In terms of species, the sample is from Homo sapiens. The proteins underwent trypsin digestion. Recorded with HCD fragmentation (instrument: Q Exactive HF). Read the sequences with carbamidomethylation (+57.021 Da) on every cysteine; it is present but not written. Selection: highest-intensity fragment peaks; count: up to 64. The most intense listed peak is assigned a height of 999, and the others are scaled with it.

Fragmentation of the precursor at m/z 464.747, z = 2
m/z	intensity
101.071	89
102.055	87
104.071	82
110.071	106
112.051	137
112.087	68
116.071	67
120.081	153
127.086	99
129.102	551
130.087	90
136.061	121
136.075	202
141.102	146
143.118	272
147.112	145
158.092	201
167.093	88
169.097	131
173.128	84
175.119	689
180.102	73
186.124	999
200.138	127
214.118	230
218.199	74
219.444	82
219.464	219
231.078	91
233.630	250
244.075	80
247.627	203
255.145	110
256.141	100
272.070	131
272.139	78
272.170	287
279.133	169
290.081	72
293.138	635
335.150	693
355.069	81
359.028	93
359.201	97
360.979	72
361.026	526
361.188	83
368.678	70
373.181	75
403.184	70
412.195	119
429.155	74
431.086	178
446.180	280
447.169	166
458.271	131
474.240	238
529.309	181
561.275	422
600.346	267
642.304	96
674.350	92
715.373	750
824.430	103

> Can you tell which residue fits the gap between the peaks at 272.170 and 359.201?
A residue mass of 87.032, that of serine (S), matches the observed gap of 87.031.

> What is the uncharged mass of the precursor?
It comes to 927.479 Da, via (m/z − 1.00728) × 2.

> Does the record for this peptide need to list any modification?
Negative.

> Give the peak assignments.
175.119 -> y1, 272.170 -> y2, 359.201 -> y3, 458.271 -> y4, 529.309 -> y5, 600.346 -> y6, 715.373 -> y7, 214.118 -> b2, 158.092 -> y1-NH3, 255.145 -> y2-NH3, 186.124 -> a2, 112.087 -> imm. R-NH3

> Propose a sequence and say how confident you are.
NVDAAVSPR
Certainty: high
Alternatives: none found